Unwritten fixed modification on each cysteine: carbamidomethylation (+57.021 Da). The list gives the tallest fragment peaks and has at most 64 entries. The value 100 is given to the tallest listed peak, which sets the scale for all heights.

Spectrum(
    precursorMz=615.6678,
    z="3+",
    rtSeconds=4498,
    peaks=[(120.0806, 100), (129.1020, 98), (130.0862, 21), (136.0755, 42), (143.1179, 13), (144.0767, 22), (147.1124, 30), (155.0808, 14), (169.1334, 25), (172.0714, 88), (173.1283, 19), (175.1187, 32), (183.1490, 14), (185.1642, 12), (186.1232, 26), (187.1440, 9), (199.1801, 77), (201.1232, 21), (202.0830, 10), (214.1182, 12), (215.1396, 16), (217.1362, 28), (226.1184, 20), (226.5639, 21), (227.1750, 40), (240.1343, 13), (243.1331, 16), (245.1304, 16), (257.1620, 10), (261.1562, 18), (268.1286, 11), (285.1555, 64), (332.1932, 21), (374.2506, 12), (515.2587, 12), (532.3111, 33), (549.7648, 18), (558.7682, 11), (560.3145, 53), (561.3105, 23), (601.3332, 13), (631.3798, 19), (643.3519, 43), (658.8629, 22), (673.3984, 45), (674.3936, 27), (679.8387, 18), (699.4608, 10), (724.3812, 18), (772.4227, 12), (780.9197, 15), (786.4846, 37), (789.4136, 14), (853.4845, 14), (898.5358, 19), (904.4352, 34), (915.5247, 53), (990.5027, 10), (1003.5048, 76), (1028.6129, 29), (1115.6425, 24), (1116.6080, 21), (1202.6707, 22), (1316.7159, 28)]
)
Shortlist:
1) NGILMNSSLEILGEAKR: almost certain
Chemical formula: C78H137N23O26S | Backbone bonds with an ion: 13 of 16 | Source protein: Electron transfer flavoprotein, alpha subunit (Ferpe_0710, H9UBE0) | Position in protein: 13-29 | Protein's organism: Fervidobacterium pennivorans | Observed mass: 1843.982 Da
Fragment assignments: 144.0767 [a2], 172.0714 [b2], 175.1187 [y1], 257.1620 [a3], 268.1286 [b3-NH3], 285.1555 [b3], 374.2506 [y3], 560.3145 [y5], 658.8629 [y12++], 673.3984 [y6], 724.3812 [y13++], 780.9197 [y14++], 786.4846 [y7], 915.5247 [y8], 1028.6129 [y9], 1115.6425 [y10], 1202.6707 [y11], 1316.7159 [y12]

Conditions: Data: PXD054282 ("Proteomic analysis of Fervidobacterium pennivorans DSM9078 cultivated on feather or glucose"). The sample analysed here came from Fervidobacterium pennivorans DSM 9078. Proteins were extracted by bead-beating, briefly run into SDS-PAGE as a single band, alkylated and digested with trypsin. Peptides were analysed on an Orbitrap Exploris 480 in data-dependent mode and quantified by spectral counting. The sample: strain: DSM 9078; genome: CP003260. The protease used was trypsin. MS/MS acquired on Orbitrap Exploris 480.